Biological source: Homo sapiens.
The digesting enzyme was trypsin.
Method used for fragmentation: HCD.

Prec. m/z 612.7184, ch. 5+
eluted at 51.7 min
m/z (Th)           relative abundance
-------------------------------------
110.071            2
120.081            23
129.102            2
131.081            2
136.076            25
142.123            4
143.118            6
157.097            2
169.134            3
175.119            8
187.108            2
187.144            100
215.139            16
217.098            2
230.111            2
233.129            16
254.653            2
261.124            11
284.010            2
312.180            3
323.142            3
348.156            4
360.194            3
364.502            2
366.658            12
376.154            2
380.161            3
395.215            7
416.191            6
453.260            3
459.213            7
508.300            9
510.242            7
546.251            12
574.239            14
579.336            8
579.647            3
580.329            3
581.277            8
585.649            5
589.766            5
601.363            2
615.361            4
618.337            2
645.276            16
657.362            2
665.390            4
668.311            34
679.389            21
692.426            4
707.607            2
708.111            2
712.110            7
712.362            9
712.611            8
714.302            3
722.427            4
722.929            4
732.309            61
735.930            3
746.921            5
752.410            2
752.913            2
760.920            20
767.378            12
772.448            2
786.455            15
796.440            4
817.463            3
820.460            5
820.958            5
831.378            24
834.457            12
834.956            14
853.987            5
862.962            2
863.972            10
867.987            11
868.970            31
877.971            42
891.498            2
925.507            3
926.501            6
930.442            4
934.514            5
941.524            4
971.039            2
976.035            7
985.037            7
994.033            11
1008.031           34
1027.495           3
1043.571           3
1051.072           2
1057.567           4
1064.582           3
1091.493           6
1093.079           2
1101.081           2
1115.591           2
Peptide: TLYTQIRNRALIQYFSPYVSADM[Oxidation]HR [99%]
Mods: oxidation on M23
Elemental formula: C137H211N39O39S
Calculated mass: 3058.5447 Da
Mass error: +3.6 ppm
Intensity explained: 58%
Taxon: Homo sapiens
Precursor neutral mass: 3058.556 Da
Stretches of unproven order: T1-L2, Y3-I12, P17-Y18
Fragment annotation:
| m/z | ion |
|---|---|
| 110.07 | H immonium |
| 120.08 | F immonium |
| 136.08 | Y immonium |
| 175.12 | y1 |
| 187.11 | internal VS |
| 187.14 | a2 |
| 215.14 | b2 |
| 230.11 | y3++ |
| 233.13 | internal PY-CO |
| 261.12 | internal PY |
| 312.18 | y2 |
| 323.14 | y5++ |
| 348.16 | internal SPY |
| 360.19 | b3-H2O |
| 364.50 | y9+++ |
| 366.66 | y6++ |
| 395.22 | y3-CH4SO |
| 416.19 | y7++ |
| 459.21 | y3 |
| 510.24 | y4-CH4SO |
| 546.25 | y9++ |
| 574.24 | y4 |
| 581.28 | y5-CH4SO |
| 589.77 | y10++ |
| 645.28 | y5 |
| 668.31 | y6-CH4SO |
| 714.30 | y6-H2O |
| 722.43 | b12++ |
| 722.93 | b12++ isotope |
| 732.31 | y6 |
| 767.38 | y7-CH4SO |
| 786.46 | b13++ |
| 831.38 | y7 |
| 867.99 | b14++ |
| 930.44 | y8-CH4SO |
| 941.52 | b15++ |
| 976.04 | b16-H2O++ |
| 985.04 | b16++ |
| 1027.50 | y9-CH4SO |
| 1091.49 | y9 |